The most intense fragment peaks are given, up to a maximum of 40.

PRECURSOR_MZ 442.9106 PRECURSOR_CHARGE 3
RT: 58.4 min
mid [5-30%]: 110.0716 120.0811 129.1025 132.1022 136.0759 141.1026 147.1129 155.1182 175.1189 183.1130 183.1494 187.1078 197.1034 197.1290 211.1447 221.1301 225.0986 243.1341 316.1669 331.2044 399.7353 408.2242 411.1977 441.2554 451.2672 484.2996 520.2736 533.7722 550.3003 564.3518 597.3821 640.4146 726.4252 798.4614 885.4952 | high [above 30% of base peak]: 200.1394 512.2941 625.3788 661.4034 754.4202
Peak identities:
110.0716  imm(H)
136.0759  imm(Y)
175.1189  y1
183.1494  PI-CO internal
187.1078  VS internal
197.1034  SH-CO internal
200.1394  a2
211.1447  PI internal
225.0986  SH internal
331.2044  y5^2+
399.7353  y6^2+
451.2672  y3
550.3003  y9^2+
564.3518  y4
661.4034  y5
798.4614  y6
885.4952  y7
ID: NIDVSHPIIYR 99%
PTMs: none | Formula: C60H95N17O17 | Monoisotopic mass: 1325.7092 Da | Mass error: +0.6 ppm | Explained intensity: 50% | Bonds covered: 7 of 10

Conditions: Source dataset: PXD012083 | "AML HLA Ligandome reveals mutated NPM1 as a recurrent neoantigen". The biological material was derived from Homo sapiens. Sample details: clinical group: acute myeloid leukemia; extract: HLA-bound peptides (immunoprecipitation). Digestion enzyme: none used. Fragmented using HCD.